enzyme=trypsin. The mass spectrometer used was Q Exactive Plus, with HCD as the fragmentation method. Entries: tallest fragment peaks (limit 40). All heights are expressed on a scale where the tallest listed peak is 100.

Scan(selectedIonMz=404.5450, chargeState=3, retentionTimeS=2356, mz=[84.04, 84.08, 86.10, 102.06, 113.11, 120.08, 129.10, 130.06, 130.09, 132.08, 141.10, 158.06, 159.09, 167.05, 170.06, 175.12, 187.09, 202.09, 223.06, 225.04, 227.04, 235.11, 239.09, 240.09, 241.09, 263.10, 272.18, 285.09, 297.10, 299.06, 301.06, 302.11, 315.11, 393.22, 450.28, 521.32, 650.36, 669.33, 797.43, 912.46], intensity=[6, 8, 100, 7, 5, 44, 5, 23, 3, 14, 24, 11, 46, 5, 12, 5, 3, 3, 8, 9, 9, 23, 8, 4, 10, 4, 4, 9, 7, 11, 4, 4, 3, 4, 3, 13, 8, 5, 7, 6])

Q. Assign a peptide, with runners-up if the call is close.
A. IWDFEAFRK (prob. 98%)

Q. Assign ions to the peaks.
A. imm. E-H2O 84.04, imm. K-NH3 84.08, imm. L/I 86.10, imm. E 102.06, imm. F 120.08, y1-H2O 129.10, y1-NH3 130.09, imm. W 159.09, int(DF-CO) 235.11, int(DF) 263.10, a2 272.18, int(WD) 302.11, y3 450.28, y4 521.32, y5 650.36, y6 797.43, y7 912.46